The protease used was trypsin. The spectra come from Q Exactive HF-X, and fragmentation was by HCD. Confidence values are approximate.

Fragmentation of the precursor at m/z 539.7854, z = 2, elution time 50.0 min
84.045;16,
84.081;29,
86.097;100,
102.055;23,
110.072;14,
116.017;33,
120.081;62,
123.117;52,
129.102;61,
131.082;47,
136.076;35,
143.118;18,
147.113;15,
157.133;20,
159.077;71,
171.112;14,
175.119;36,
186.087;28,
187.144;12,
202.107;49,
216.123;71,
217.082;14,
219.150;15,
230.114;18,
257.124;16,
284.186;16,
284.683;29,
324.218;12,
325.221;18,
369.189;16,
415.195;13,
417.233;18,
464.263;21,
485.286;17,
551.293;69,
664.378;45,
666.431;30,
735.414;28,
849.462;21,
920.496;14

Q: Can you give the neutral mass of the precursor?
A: From (m/z − 1.00728) × 2 we get 1077.556 Da.

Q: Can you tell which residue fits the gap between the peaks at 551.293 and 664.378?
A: Observed difference: 113.085. Matching residue: leucine or isoleucine (L/I). Residue mass: 113.084.

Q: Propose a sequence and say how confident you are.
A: SAANALSAAFR [99%]

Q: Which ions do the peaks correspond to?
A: 86.097 is imm(L/I) | 120.081 is imm(F) | 131.082 is a(2) | 159.077 is b(2) | 175.119 is y(1) | 186.087 is AN internal | 230.114 is b(3) | 257.124 is AAN internal | 415.195 is b(5) | 464.263 is y(4) | 551.293 is y(5) | 664.378 is y(6) | 735.414 is y(7) | 849.462 is y(8) | 920.496 is y(9)

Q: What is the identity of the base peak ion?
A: m/z 86.097: imm(L/I), the immonium ion of leucine or isoleucine.

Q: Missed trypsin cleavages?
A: Count: 0.